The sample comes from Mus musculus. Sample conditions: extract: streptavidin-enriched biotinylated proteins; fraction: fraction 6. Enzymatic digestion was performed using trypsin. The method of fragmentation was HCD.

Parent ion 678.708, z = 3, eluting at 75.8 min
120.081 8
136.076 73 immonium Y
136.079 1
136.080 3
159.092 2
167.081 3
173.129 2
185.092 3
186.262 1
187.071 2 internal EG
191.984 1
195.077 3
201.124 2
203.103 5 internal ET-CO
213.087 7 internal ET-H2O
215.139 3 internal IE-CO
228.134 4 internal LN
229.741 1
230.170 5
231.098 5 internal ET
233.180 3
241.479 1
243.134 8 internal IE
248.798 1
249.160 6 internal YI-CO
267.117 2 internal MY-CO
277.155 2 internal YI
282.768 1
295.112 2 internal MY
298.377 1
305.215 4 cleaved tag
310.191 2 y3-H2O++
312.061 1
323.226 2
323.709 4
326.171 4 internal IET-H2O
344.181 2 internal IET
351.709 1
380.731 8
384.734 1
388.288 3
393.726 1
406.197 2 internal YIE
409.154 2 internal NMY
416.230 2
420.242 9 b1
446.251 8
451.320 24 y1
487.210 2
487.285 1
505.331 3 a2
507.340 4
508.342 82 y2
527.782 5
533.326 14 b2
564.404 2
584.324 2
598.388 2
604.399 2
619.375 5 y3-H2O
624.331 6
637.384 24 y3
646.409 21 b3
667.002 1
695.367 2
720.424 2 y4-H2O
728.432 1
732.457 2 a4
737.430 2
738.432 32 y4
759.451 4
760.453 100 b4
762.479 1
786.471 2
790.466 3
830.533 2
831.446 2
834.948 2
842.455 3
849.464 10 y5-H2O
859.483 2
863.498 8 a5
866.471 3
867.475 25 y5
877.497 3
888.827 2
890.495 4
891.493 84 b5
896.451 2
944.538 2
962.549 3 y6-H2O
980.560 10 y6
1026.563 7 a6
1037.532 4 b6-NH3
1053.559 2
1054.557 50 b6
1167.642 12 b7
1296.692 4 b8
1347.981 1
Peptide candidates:
1. [TMTpro]-DLLNMYIETEGK[TMTpro] [0.99]
Modified residues: a TMTpro tag on the N-terminus and a TMTpro tag on K12
Formula: C78[13C]14H150N16[15N]4O28S
Protein match: Heat shock protein 105 kDa (Hsph1, Q61699)
Protein positions: 610-621